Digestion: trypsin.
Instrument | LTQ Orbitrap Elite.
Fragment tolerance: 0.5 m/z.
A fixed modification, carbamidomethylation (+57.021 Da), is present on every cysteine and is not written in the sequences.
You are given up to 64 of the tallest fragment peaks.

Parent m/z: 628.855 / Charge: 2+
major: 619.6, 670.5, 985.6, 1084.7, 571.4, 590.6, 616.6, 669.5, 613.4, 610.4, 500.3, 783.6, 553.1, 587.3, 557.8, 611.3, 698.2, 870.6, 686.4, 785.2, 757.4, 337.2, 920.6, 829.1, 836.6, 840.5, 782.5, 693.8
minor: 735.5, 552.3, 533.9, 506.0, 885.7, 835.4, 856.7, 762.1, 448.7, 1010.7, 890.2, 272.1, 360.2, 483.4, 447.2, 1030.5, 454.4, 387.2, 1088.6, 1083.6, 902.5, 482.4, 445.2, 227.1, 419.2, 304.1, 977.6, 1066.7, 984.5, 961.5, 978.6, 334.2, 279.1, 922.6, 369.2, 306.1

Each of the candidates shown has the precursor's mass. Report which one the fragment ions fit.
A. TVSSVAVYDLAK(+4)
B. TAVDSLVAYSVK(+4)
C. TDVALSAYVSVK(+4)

B, namely TAVDSLVAYSVK(+4).

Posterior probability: 99%
Peak labels: b_3 272.1; y_3 337.2; b_4-H2O 369.2; b_4 387.2; y_4 500.3; y_5 571.4; b_6 587.3; precursor-H2O++ 619.6; y_6 670.5; b_7 686.4; b_8 757.4; y_7 783.6; y_8 870.6; b_9-H2O 902.5; b_9 920.6; y_9 985.6; y_10-H2O 1066.7; y_10 1084.7; b_11-H2O 1088.6